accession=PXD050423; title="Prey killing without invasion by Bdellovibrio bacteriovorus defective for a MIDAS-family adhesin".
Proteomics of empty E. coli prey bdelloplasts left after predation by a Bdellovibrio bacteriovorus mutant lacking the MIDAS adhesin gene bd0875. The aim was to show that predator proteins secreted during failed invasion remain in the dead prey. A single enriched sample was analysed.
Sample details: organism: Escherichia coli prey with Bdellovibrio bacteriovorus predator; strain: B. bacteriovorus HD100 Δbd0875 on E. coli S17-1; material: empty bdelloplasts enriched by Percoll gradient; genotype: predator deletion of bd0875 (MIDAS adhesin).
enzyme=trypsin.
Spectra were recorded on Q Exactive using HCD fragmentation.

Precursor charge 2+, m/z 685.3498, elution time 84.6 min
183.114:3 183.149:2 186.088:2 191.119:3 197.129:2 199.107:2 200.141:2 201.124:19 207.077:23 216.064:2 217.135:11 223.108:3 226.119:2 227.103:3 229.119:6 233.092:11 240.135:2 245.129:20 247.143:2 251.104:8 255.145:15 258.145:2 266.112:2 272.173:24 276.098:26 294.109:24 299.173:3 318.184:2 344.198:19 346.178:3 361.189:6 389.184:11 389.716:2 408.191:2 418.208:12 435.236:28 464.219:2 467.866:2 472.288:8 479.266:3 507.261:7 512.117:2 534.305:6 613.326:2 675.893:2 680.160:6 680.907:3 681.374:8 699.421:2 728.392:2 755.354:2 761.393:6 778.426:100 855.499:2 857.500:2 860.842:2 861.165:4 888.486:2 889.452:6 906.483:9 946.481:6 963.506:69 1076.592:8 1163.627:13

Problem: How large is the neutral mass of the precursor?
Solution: Multiplying (m/z − 1.00728) by 2 gives a neutral mass of 1368.685 Da.

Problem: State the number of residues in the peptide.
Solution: The peptide is 11 residues long.

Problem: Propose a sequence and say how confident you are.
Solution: (carb)-YSIGQPFVYPR
Estimated confidence: 90%

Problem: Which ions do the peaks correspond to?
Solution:
272.173	y2
435.236	y3
534.305	y4
681.374	y5
778.426	y6
389.716	y6(2+)
906.483	y7
963.506	y8
1076.592	y9
1163.627	y10
207.077	b1
294.109	b2
464.219	b4
255.145	y2-17
418.208	y3-17
761.393	y6-17
889.452	y7-17
946.481	y8-17
276.098	b2-18
389.184	b3-18
266.112	a2
183.114	SI-18 internal
186.088	GQ internal
201.124	SI internal
217.135	PF-28 internal
226.119	QP internal
240.135	SIG-18 internal
245.129	PF internal
247.143	FV internal
258.145	SIG internal
299.173	IGQ internal
344.198	PFV internal
507.261	PFVY internal